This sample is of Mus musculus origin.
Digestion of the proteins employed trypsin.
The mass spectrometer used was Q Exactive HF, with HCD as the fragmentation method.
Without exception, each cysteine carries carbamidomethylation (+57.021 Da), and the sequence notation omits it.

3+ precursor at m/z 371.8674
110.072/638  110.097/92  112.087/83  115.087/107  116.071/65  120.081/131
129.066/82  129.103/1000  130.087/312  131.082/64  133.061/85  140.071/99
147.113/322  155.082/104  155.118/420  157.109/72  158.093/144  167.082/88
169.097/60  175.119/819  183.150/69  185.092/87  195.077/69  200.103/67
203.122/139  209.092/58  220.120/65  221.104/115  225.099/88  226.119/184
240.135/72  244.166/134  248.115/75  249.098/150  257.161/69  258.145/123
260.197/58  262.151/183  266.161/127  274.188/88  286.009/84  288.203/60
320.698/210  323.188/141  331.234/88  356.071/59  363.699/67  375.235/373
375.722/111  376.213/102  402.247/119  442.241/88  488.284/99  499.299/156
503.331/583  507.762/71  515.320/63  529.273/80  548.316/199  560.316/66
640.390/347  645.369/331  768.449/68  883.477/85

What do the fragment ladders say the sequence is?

The precursor's neutral mass is 1112.580 Da, given m/z 371.8674 and charge 3+.

y ions: C-terminus first, starting mass water plus a proton (19.018):
y1 175.119: +156.101 = R
y2 262.151: +87.032 = S
y3 375.235: +113.084 = L/I
y4 503.331: +128.096 = K
y5 640.390: +137.059 = H
y6 768.449: +128.059 = Q
y7 883.477: +115.028 = D
Gap from the last y ion to MH+: 230.11 = tentatively M + V, order unknown

Result: <gap 230.11>DQHKLSR, incomplete where a mass is shown. Mass does not tell L from I, so L stands for either.

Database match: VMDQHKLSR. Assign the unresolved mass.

VM weighs 230.109, for the gap of 230.11.
Whole peptide: calculated 1112.576 Da, measured 1112.580.

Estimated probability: 99%
Peak identities: 110.07 immonium H; 112.09 immonium R-NH3; 157.11 y1-H2O; 158.09 y1-NH3; 175.12 y1; 203.12 a2; 262.15 y2; 320.70 y5^2+; 375.24 y3; 375.72 y6-H2O^2+; 376.21 y6-NH3^2+; 442.24 y7^2+; 503.33 y4; 507.76 y8^2+; 640.39 y5; 768.45 y6; 883.48 y7